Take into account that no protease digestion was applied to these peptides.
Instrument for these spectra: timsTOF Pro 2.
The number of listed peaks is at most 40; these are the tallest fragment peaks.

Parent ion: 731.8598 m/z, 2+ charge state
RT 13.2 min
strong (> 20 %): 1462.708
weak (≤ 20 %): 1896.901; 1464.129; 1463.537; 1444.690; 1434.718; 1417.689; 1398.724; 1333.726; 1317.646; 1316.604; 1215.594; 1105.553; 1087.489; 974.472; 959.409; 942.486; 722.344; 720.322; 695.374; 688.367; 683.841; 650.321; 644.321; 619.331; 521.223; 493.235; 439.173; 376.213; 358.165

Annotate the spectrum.
- y3+, 376.213
- y5+, 619.331
- y8+, 942.486
- y9+, 1105.553
- b3+, 358.165
- b4+, 521.223
- b8+, 959.409
- b9+, 1087.489
- b10+, 1215.594
- b11+, 1316.604
- b11-NH3++, 650.321
- a4+, 493.235
- prec+, 1462.708

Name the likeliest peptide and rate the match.
PPYYPPEDKKTQ
Confidence: very high
Runners-up: -

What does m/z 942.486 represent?
m/z 942.486 is labelled y8+, which refers to the last 8 residues (PPEDKKTQ), charge 1+.

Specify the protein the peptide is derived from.
WW domain-binding protein 2 (Wbp2, Q8R478), residues 251 to 262.